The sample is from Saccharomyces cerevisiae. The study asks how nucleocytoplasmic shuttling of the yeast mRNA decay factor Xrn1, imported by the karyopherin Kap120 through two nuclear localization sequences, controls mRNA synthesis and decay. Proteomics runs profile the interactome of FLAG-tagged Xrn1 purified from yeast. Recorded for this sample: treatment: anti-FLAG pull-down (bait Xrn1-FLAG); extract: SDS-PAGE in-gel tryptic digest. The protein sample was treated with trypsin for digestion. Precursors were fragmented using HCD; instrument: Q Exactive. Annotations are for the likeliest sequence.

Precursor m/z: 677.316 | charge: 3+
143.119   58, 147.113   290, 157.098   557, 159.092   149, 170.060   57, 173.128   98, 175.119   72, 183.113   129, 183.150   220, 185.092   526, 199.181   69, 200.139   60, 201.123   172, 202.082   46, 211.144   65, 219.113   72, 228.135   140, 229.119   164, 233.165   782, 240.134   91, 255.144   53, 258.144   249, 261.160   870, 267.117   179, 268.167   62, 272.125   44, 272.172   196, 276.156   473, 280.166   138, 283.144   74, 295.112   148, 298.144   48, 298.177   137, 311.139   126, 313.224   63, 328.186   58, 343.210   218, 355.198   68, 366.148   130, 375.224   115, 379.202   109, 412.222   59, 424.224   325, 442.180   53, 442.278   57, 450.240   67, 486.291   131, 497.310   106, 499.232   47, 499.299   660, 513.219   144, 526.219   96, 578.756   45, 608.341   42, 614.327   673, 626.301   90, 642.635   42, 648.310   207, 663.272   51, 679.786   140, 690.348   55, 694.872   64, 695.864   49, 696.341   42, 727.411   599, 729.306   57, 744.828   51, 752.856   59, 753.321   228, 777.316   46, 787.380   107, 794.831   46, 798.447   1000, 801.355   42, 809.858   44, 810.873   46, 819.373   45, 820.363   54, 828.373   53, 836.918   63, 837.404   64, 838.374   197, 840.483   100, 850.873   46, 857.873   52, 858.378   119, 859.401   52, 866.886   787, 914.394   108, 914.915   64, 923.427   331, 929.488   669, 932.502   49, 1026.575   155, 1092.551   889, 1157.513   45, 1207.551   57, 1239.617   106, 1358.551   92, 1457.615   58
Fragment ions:
147.113: y1
276.156: y2
375.224: y3
526.219: y4
663.272: y5
777.316: y6
578.756: y9²⁺
679.786: y11²⁺
753.321: y12²⁺
809.858: y13²⁺
838.374: y14²⁺
866.886: y15²⁺
923.427: y16²⁺
185.092: b2
298.177: b3
355.198: b4
412.222: b5
752.856: b14²⁺
258.144: y2-H2O
801.355: y13-NH3²⁺
857.873: y15-H2O²⁺
858.378: y15-NH3²⁺
914.915: y16-NH3²⁺
280.166: b3-H2O
157.098: a2
228.135: LGG internal
268.167: PLG internal
Putative peptide: SPLGGIFSDIEHNHC(triox)VEK (probable, 90%)
Mods: trioxidation on C15; Formula: C86H132N24O31S; Monoisotopic mass: 2028.9211 Da; Explained intensity: 30%; Cleavages seen: 13 of 17; Protein match: 5'-3' exoribonuclease 1 (XRN1, P22147); Protein positions: 691-708; Organism: Saccharomyces cerevisiae; Observed mass: 2028.926 Da; Order not fixed by the main ion series: S1-P2, S8-D9, I10-H12